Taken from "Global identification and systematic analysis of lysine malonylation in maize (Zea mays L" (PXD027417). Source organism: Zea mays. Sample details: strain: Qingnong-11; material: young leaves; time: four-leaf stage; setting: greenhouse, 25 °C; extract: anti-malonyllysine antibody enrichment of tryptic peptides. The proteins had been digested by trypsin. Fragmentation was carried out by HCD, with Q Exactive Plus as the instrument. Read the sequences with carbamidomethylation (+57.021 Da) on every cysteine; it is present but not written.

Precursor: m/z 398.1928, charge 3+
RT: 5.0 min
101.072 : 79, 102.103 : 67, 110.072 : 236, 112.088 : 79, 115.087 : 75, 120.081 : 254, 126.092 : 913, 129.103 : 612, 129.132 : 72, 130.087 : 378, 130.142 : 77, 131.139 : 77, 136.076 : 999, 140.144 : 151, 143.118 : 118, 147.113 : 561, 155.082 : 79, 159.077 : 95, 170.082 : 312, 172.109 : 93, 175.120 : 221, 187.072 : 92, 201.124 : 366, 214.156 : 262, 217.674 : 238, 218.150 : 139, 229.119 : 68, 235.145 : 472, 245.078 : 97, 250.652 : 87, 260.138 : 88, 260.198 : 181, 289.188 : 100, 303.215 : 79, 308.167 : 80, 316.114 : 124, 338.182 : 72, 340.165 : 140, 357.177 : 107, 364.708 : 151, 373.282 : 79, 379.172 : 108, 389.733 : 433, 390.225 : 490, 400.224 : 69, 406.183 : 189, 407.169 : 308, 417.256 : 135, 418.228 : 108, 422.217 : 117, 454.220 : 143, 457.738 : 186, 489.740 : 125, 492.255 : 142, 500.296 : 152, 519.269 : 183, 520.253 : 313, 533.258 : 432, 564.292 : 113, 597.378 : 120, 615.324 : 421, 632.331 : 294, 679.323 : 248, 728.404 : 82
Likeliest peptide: K[Malonyl]ADIDM[Oxidation]NKR
Confidence: fairly confident, 90%
Modified residues: malonylation on K1 and oxidation on M6; Monoisotopic mass: 1191.5554 Da; Precursor error: +1.0 ppm; Intensity explained: 17%; Backbone bonds with an ion: 7 of 8; Measured neutral mass: 1191.557 Da; Order not fixed by the main ion series: D3-I4
Fragment matches:
112.088 immonium R-NH3
175.120 y1
303.215 y2
308.167 y5-CH4SO++
340.165 y5++
417.256 y3
422.217 y7-CH4SO++
454.220 y7++
457.738 y8-CH4SO++
489.740 y8++
500.296 y4-CH4SO
564.292 y4
615.324 y5-CH4SO
679.323 y5
728.404 y6-CH4SO